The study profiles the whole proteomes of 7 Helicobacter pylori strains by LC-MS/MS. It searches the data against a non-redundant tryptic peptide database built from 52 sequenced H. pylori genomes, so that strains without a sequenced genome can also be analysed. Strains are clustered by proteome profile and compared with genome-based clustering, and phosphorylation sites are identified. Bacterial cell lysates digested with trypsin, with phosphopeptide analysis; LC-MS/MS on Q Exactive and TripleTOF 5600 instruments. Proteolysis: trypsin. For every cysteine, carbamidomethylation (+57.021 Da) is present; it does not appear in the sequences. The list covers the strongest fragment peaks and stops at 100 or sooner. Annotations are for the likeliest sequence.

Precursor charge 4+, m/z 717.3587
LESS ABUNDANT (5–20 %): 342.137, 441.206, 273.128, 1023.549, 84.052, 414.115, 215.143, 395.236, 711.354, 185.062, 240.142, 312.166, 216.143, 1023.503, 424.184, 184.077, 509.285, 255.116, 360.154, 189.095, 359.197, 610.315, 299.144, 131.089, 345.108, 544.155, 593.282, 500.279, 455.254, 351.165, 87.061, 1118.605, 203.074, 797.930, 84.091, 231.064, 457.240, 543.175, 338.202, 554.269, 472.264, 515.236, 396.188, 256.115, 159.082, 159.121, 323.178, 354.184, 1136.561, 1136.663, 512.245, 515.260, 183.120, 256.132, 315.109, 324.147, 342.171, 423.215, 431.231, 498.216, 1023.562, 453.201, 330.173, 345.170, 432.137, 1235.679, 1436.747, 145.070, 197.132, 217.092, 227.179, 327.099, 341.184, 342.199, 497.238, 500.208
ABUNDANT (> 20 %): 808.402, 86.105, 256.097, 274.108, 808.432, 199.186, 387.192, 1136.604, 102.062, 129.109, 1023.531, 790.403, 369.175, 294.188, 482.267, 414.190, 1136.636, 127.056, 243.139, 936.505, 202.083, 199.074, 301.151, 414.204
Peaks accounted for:
127.06 b2-18
256.10 b3-18
274.11 b3
294.19 y2
301.15 NSV internal
330.17 SEI internal
342.20 LID internal
345.11 DDN internal
359.20 a4
360.15 SANS internal
369.18 b4-18
387.19 b4
395.24 y3
396.19 y7-17^2
414.20 PTTN internal
432.14 DDNS internal
482.27 b5-18
500.28 b5
509.29 y4
593.28 y5-17
610.32 y5
711.35 y6
790.40 y7-18
797.93 y15^2
808.43 y7
936.51 y8
1023.55 y9
1118.61 y10-18
1136.64 y10
1235.68 y11
1436.75 y13
Suggested sequence: GSEILIDDNSEVSANSVISKPTTNTFK
Match confidence: very strong, 99%
Could also be: none in contention
Calculated monoisotopic mass: 2865.4244 Da; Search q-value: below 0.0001; Protein match: Bifunctional DNA-directed RNA polymerase subunit beta-beta' (rpoBC, Q9ZK23); Position in protein: 2512-2538; Species: Helicobacter pylori; Precursor neutral mass: 2865.406 Da; Residues whose order the peaks leave open: G1-E3, I6-V12, S13-A14, N15-S16, F26-K27